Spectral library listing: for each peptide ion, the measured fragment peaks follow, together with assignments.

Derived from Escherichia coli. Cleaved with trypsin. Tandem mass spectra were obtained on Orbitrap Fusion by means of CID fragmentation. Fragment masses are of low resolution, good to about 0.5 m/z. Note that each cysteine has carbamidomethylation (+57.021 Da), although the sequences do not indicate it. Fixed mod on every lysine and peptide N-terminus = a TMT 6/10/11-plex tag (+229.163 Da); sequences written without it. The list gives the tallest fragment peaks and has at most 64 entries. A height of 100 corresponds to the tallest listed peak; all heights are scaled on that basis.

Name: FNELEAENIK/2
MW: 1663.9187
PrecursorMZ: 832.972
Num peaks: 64
376.2 30 y1+
489.3 15 y2+
532.3 94
533.3 65
574.4 16
592.3 15 a3+
603.3 38 y3+ or b3-NH3+
604.3 19
620.2 38 b3+
629.8 37
660.4 84
661.5 63
705.4 12 a4+
711.3 47
726.4 12
732.3 14 y4+
733.4 27 b4+
754.0 13
773.4 25
774.4 31
775.5 15
801.0 70
802.2 17
803.5 49 y5+
810.8 18
814.9 17
823.9 60 p-H2O++
824.5 55
844.4 14 b5-H2O+
845.4 30 b5-NH3+
862.4 52 b5+
873.3 16
874.3 26
885.4 16
932.4 27 y6+
933.5 20
987.4 26
988.4 18
1004.4 16
1005.4 31
1045.5 35 y7+
1062.5 37 b7+
1063.4 14 b7+ 13C
1090.6 18
1091.6 34
1115.4 22
1116.5 23
1132.5 25
1133.5 51
1174.7 15 y8+
1176.6 27 b8+
1249.6 13
1257.7 17
1258.7 61
1259.8 12
1288.7 22 y9+
1289.6 37 b9+
1290.6 11 b9+ 13C
1350.7 18
1435.7 16
1489.7 14
1490.6 15
1506.7 100
1508.1 25
Confidence: 99%

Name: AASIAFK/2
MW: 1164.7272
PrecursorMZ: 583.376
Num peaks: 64
230.1 14
248.3 3
262.2 4
273.2 7 a1+
301.2 9 b1+
344.2 4 a2+
345.3 3
372.2 13 b2+
376.3 24 y1+
377.3 7 y1+ 13C
431.4 3
441.3 3 b3-H2O+
447.4 4
448.4 3
459.2 14 b3+
459.7 3
480.2 6
489.3 5
503.2 7
504.1 8
517.7 9
523.4 18 y2+
536.3 7
537.0 6
537.8 3
538.7 8
539.3 4
544.3 5 a4+
548.6 3
552.8 4
554.6 6
560.3 4
561.2 4
562.2 5
566.9 4
568.3 3
572.3 14 b4+
573.2 3 b4+ 13C
574.5 23 p-H2O++
577.3 4 y3-NH3+
594.3 21 y3+
629.8 4
643.4 21 b5+
650.8 3
651.4 5
658.5 3
686.8 17
690.4 4
707.4 11 y4+
751.5 5
760.1 3
790.5 14 b6+
794.5 27 y5+
795.9 16
808.6 4
821.4 7
865.5 28 y6+
897.5 8
904.4 12
936.5 14
990.5 4
1007.5 100
1008.5 11
1019.5 6
Confidence: 99%

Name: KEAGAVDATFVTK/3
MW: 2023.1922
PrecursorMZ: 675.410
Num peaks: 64
230.1 7
358.5 5
376.2 16 y1+
394.2 5 b3++
433.3 100
447.2 7
458.2 13 b5++
477.3 40 y2+
507.7 11 b6++
517.3 18
527.5 5
541.3 5
544.5 5
562.2 5
565.3 75 b7++
576.3 39 y3+
592.0 5
600.7 20 b8++
601.2 9
615.6 5
629.3 9
639.3 6
640.5 8
641.4 6
642.4 28 b9-H2O++
651.4 61 b9++
654.4 4
657.3 11
660.8 7
662.1 5
663.5 18
669.4 8
702.8 5
708.5 16
710.9 6
716.0 32 b10-H2O++
723.4 28 y4+
725.0 43 b10++
766.1 5
774.3 22 b11++
774.9 8
775.4 7
803.0 4
813.4 11
814.4 6
815.3 5
816.4 4
824.5 19 y5+
825.4 13
841.6 5
842.4 14
843.4 13
895.6 26 y6+
924.5 4
925.3 8
933.5 23
934.1 13
955.5 6
961.4 5
962.2 5
970.4 7
1010.6 12 y7+
1129.6 5 b7+
1181.4 4
Confidence: 99%

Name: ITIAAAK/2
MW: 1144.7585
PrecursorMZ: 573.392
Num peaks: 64
230.2 34
314.9 4
315.3 14 a1+
343.3 32 b1+
376.2 23 y1+
400.3 6
442.3 5
444.3 19 b2+
447.2 17 y2+
471.9 17
474.3 15
494.4 4
506.3 3
513.2 4
515.0 5
516.3 4
518.4 29 y3+
520.3 7
529.1 21
539.4 6 b3-H2O+
550.3 4
551.4 14
552.7 5
555.6 4
556.3 3
557.4 39 b3+
558.3 5 b3+ 13C
564.3 31 p-H2O++
564.9 15
589.3 50 y4+
590.0 4
590.5 5
607.4 6
608.1 7
628.5 30 b4+
630.3 4
631.2 4
672.3 40
699.6 23 b5+
702.6 31 y5+
704.4 5
721.8 6
744.4 4
752.4 12 b6-H2O+
756.4 13
759.4 5
770.4 16 b6+
771.4 4 b6+ 13C
780.7 6
785.9 3
786.5 9 y6-NH3+
787.1 4
788.5 4
803.5 90 y6+
804.7 12 y6+ 13C
871.5 5
872.4 6
916.5 20
942.5 10
943.6 4
970.5 5
971.5 9
987.6 100
988.7 18
Confidence: 99%